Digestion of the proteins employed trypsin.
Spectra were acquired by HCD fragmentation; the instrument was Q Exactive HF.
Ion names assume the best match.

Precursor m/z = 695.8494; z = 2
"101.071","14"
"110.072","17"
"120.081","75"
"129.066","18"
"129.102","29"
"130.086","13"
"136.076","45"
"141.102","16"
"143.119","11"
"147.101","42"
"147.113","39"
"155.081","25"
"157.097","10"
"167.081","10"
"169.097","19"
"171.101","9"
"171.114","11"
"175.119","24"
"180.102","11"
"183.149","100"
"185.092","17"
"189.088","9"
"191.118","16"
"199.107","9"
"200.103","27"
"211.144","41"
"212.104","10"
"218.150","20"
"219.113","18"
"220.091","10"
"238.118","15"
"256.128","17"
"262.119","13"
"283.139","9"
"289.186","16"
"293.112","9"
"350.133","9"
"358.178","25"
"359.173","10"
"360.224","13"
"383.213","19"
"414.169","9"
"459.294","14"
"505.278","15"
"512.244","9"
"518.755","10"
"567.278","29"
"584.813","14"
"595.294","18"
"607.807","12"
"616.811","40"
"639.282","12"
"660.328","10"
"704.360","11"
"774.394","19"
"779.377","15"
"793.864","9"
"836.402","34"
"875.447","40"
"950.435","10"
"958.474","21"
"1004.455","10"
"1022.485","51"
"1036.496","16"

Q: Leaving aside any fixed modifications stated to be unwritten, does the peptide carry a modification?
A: Yes. To be listed: oxidation on M5.

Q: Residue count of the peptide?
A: Residues: 14.

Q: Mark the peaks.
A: 129.102 y1-H2O | 130.086 y1-NH3 | 147.113 y1 | 218.150 y2 | 238.118 b3-H2O | 256.128 b3 | 289.186 y3 | 358.178 int. PIM[+15.9949] | 360.224 y4 | 459.294 y5 | 584.813 y12-CH4SO 2+ | 607.807 y12-H2O 2+ | 616.811 y12 2+ | 660.328 y13 2+ | 774.394 y8 | 875.447 y9 | 1022.485 y10

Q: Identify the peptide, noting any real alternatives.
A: ASPIM[+15.9949]TAEDVAAAK
Estimated probability: 99%

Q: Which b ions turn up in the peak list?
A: b3.

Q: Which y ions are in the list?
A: y1, y2, y3, y4, y5, y8, y9, y10, y12 and y13.

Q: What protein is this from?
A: Cilia- and flagella-associated protein 45 (CFAP45, A8I9E8), residues 71 to 84.